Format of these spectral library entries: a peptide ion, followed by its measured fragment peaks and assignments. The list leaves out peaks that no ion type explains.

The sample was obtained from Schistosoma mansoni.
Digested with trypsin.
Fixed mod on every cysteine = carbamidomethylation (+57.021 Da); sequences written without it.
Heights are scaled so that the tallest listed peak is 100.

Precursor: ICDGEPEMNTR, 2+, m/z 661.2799
- ion at 102.055, 2 [E immonium]
- ion at 133.043, 7 [C(cam) immonium]
- ion at 175.119, 8 [y1]
- ion at 227.103, 3 [internal-EP]
- ion at 246.127, 5 [a2]
- ion at 259.140, 1 [y2-NH3]
- ion at 274.122, 9 [b2]
- ion at 276.065, 12 [internal-CD]
- ion at 276.167, 2 [y2]
- ion at 302.099, 3 [internal-DGE]
- ion at 333.086, 10 [internal-CDG]
- ion at 358.143, 1 [internal-PEM]
- ion at 389.149, 2 [b3]
- ion at 390.211, 3 [y3]
- ion at 462.129, 9 [internal-CDGE]
- ion at 472.186, 1 [internal-PEMN]
- ion at 521.251, 13 [y4]
- ion at 650.294, 3 [y5]
- ion at 730.322, 7 [y6-NH3]
- ion at 747.346, 100 [y6]
- ion at 876.386, 5 [y7]
- ion at 933.410, 34 [y8]
- ion at 1030.421, 1 [y9-H2O]
- ion at 1031.409, 1 [y9-NH3]
- ion at 1048.437, 43 [y9]
- ion at 1208.469, 13 [y10]
P(correct): 99%

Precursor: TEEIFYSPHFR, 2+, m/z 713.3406
- ion at 102.055, 28 [E immonium]
- ion at 110.071, 76 [H immonium]
- ion at 120.081, 100 [F immonium]
- ion at 136.076, 81 [Y immonium]
- ion at 175.119, 47 [y1]
- ion at 185.091, 13 [internal-SP]
- ion at 203.102, 45 [a2]
- ion at 213.087, 12 [b2-H2O]
- ion at 215.139, 48 [internal-EI-CO]
- ion at 231.097, 63 [b2]
- ion at 233.164, 14 [internal-IF-CO]
- ion at 235.120, 12 [internal-PH]
- ion at 243.133, 41 [internal-EI]
- ion at 259.090, 9 [internal-EE]
- ion at 261.159, 8 [internal-IF]
- ion at 322.185, 8 [y2]
- ion at 342.129, 8 [b3-H2O]
- ion at 360.139, 44 [b3]
- ion at 539.272, 13 [y4-NH3]
- ion at 556.299, 25 [y4]
- ion at 643.333, 26 [y5]
- ion at 806.392, 45 [y6]
- ion at 953.463, 70 [y7]
- ion at 1066.542, 13 [y8]
- ion at 1195.590, 15 [y9]
P(correct): 99%

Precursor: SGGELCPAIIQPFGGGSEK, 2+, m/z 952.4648
- ion at 133.043, 2 [C(cam) immonium]
- ion at 145.061, 3 [b2]
- ion at 147.113, 3 [y1]
- ion at 169.097, 5 [internal-PA]
- ion at 187.072, 7 [internal-GE]
- ion at 202.083, 4 [b3]
- ion at 243.134, 2 [internal-EL]
- ion at 244.093, 2 [internal-GGE]
- ion at 274.122, 6 [internal-LC]
- ion at 282.181, 9 [internal-PAI]
- ion at 300.156, 7 [internal-GEL]
- ion at 303.131, 4 [a4]
- ion at 313.115, 6 [b4-H2O]
- ion at 329.127, 10 [internal-CPA]
- ion at 331.125, 18 [b4]
- ion at 357.179, 2 [internal-GGEL]
- ion at 416.213, 7 [a5]
- ion at 426.199, 6 [b5-H2O]
- ion at 442.211, 2 [internal-LCPA]
- ion at 444.208, 13 [b5]
- ion at 477.233, 4 [y5]
- ion at 523.325, 2 [internal-PAIIQ]
- ion at 534.252, 12 [y6]
- ion at 576.245, 5 [a6]
- ion at 586.230, 3 [b6-H2O]
- ion at 604.241, 3 [b6]
- ion at 681.321, 4 [y7]
- ion at 760.359, 3 [y8-H2O]
- ion at 772.333, 2 [b8]
- ion at 778.373, 100 [y8]
- ion at 885.413, 4 [b9]
- ion at 888.422, 8 [y9-H2O]
- ion at 889.406, 26 [y9-NH3]
- ion at 906.429, 10 [y9]
- ion at 1019.517, 34 [y10]
- ion at 1132.598, 12 [y11]
- ion at 1203.630, 3 [y12]
- ion at 1300.691, 90 [y13]
- ion at 1443.704, 2 [y14-NH3]
- ion at 1460.710, 16 [y14]
P(correct): 99%

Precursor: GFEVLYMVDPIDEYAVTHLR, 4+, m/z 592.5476
- ion at 175.119, 18 [y1]
- ion at 177.102, 63 [a2]
- ion at 183.113, 4 [internal-VT-H2O]
- ion at 183.149, 39 [internal-PI-CO]
- ion at 185.093, 5 [internal-DP-CO]
- ion at 201.123, 10 [internal-VT]
- ion at 205.097, 25 [b2]
- ion at 211.144, 9 [internal-PI]
- ion at 213.088, 5 [internal-DP]
- ion at 229.118, 8 [internal-EV]
- ion at 245.077, 7 [internal-DE]
- ion at 249.159, 4 [internal-LY-CO]
- ion at 267.116, 8 [internal-YM-CO]
- ion at 277.155, 9 [internal-LY]
- ion at 288.202, 5 [y2]
- ion at 295.111, 7 [internal-YM]
- ion at 326.171, 13 [internal-DPI]
- ion at 334.140, 15 [b3]
- ion at 425.262, 8 [y3]
- ion at 433.210, 7 [b4]
- ion at 455.215, 7 [internal-PIDE]
- ion at 526.309, 46 [y4]
- ion at 625.378, 27 [y5]
- ion at 696.414, 44 [y6]
- ion at 859.478, 44 [y7]
- ion at 988.518, 30 [y8]
- ion at 1103.546, 100 [y9]
- ion at 1216.633, 8 [y10]
- ion at 1313.677, 21 [y11]
P(correct): 99%